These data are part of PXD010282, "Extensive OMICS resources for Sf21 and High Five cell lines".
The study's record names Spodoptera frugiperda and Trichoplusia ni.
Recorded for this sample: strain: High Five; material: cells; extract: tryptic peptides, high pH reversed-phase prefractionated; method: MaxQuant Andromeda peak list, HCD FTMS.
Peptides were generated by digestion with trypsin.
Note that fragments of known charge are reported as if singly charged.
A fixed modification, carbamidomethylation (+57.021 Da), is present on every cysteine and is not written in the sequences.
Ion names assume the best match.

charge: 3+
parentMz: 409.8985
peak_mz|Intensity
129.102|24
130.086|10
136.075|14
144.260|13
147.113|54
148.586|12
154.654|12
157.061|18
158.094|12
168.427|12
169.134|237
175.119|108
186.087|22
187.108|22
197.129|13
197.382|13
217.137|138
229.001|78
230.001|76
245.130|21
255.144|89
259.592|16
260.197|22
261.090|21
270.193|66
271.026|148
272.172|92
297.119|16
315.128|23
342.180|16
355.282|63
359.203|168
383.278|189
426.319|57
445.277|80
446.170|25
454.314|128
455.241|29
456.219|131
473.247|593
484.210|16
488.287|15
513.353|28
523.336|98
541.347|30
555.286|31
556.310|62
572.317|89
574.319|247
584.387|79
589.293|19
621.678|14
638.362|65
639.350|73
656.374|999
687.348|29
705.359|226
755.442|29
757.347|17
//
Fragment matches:
- 158.094: y1-NH3
- 175.119: y1
- 255.144: y2-NH3
- 270.193: b2
- 272.172: y2
- 342.180: y3-NH3
- 355.282: a3
- 359.203: y3
- 383.278: b3
- 426.319: a4
- 454.314: b4
- 455.241: y4-H2O
- 456.219: y4-NH3
- 473.247: y4
- 513.353: a5
- 523.336: b5-H2O
- 541.347: b5
- 555.286: y5-NH3
- 572.317: y5
- 638.362: b6-H2O
- 639.350: b6-NH3
- 656.374: b6
- 687.348: y6
- 755.442: b7
- 757.347: y7-NH3
Match: RLIASDVNSPR (0.99)
PTMs: none; Monoisotopic mass: 1226.6731 Da; Share of listed intensity explained: 64%; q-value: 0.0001; Observed mass: 1226.674 Da